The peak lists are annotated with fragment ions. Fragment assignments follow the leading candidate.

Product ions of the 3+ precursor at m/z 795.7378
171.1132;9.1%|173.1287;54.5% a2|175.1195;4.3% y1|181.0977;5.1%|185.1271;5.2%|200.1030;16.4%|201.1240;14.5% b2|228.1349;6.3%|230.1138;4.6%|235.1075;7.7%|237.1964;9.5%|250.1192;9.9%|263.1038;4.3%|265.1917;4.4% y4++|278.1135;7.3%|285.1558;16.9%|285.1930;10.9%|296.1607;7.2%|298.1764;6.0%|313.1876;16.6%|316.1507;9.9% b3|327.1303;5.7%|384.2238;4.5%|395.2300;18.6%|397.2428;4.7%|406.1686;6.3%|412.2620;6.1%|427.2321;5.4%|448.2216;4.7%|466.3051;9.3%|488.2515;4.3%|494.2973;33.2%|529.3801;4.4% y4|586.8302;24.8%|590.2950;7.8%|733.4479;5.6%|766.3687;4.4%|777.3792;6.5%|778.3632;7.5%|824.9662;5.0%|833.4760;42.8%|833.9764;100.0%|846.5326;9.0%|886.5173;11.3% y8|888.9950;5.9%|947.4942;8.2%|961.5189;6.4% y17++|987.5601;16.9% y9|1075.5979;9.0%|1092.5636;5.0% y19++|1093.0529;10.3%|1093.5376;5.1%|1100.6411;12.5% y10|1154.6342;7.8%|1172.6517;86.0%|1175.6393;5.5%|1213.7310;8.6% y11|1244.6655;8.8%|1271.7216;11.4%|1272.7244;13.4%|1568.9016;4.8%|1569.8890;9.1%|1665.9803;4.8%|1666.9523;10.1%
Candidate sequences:
  TVDFTQDSNYLLTGGQDKLLR via the M+1 peak (less likely)
  TVDFTQDSN[Deamidated]YLLTGGQDKLLR (less likely)
  TVDFTQ[Deamidated]DSNYLLTGGQDKLLR (less likely)
From protein: Serine-threonine kinase receptor-associated protein (STRAP, Q9Y3F4)
Residues: 105-125
Protein's organism: Homo sapiens
Precursor neutral mass: 2384.192 Da (M+1 peak)

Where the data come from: The biological source of the sample is Homo sapiens. Sample details: strain: HAP1; material: cells; dose: 5 µM; time: 4 hours; extract: diGly (ubiquitin remnant) peptide enrichment. Enzyme: trypsin. Setup: Q Exactive Plus, HCD.